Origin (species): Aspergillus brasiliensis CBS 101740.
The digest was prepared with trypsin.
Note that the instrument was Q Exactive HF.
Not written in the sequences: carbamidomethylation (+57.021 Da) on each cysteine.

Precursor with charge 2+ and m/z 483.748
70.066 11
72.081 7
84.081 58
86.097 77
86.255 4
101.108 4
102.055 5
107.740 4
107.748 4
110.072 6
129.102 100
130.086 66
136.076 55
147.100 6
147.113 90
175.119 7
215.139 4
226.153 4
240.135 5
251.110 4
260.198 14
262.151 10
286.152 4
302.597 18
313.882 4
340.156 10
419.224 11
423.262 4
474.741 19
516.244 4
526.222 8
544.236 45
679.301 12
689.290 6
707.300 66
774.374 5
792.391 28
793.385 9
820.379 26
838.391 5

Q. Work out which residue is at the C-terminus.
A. The residue is lysine (K).

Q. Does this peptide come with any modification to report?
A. None to report.

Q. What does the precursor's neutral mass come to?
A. M = (m/z − 1.00728) × 2 = 965.481 Da.

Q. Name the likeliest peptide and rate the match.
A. {"EREEYLK": 0.98}

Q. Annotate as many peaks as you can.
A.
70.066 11 none
72.081 7 none
84.081 58 Imm-K-17
86.097 77 Imm-L/I
86.255 4 none
101.108 4 Imm-K
102.055 5 a1
107.740 4 none
107.748 4 none
110.072 6 none
129.102 100 y1-18
130.086 66 y1-17
136.076 55 Imm-Y
147.100 6 none
147.113 90 y1
175.119 7 none
215.139 4 none
226.153 4 none
240.135 5 none
251.110 4 none
260.198 14 y2
262.151 10 none
286.152 4 b2
302.597 18 none
313.882 4 none
340.156 10 none
419.224 11 y6^2
423.262 4 y3
474.741 19 parent-18^2
516.244 4 a4
526.222 8 b4-18
544.236 45 b4
679.301 12 a5
689.290 6 b5-18
707.300 66 b5
774.374 5 none
792.391 28 a6
793.385 9 none
820.379 26 b6
838.391 5 none

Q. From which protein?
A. 5-methyltetrahydropteroyltriglutamate--homocysteine S-methyltransferase (ASPBRDRAFT_31046, A0A1L9UI03), residues 631 to 637.